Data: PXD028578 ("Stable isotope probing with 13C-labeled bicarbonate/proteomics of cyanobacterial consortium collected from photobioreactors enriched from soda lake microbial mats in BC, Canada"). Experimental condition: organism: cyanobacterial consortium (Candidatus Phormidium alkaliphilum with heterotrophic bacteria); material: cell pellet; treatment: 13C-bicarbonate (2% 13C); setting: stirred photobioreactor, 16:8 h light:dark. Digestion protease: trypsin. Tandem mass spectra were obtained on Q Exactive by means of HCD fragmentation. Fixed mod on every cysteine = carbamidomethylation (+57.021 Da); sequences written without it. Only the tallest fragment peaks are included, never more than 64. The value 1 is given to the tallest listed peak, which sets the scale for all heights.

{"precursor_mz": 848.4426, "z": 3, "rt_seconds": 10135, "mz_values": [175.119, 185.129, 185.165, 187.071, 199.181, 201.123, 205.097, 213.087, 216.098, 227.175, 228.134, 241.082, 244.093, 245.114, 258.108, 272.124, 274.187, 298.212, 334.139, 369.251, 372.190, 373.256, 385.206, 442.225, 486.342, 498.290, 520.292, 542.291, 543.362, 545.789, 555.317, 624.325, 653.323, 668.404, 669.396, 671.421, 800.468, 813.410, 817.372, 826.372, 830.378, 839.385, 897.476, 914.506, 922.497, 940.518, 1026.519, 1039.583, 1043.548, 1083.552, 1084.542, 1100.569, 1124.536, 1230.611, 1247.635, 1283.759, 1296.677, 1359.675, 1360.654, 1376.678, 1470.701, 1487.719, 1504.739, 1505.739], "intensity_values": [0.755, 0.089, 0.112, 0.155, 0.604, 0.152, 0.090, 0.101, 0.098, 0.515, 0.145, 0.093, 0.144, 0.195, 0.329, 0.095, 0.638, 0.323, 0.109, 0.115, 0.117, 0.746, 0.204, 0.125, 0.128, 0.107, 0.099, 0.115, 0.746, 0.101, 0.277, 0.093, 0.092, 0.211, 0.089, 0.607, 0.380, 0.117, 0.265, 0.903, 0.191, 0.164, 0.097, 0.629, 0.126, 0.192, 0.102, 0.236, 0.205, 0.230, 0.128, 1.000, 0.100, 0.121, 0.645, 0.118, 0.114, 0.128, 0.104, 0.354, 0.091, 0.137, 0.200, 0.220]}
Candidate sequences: {"ILAAEGLGTNVQEFGENEQGLVVR": 0.99}
PTMs: none
Chemical formula: C110H179N31O38
Calculated monoisotopic mass: 2542.3027 Da
Error: +1.3 ppm
Explained intensity: 78%
Cleavages seen: 20 of 23
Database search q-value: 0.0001
Fragment annotation: 1100.569 (y10) | 175.119 (y1) | 373.256 (y3) | 543.362 (y5) | 1247.635 (y11) | 274.187 (y2) | 914.506 (y8) | 671.421 (y6) | 199.181 (a2) | 227.175 (b2) | 800.468 (y7) | 1376.678 (y12) | 258.108 (internal QE) | 298.212 (b3) | 555.317 (b6) | 1039.583 (b11) | 1083.552 (y10-NH3) | 1505.739 (y13 iso1) | 668.404 (b7) | 1043.548 (y9) | 385.206 (internal LAAE) | 1504.739 (y13) | 940.518 (b10) | 187.071 (internal EG) | 228.134 (internal VQ) | 244.093 (internal EN) | 1487.719 (y13-NH3) | 486.342 (y4) | 922.497 (b10-H2O) | 1230.611 (y11-NH3) | 372.190 (internal GTNV) | 369.251 (b4) | 1296.677 (b13) | 334.139 (internal EFG) | 498.290 (b5) | 1026.519 (y9-NH3) | 216.098 (internal TN) | 897.476 (y8-NH3) | 272.124 (internal AAE) | 624.325 (y11++) | 205.097 (internal FG) | 185.129 (internal LA)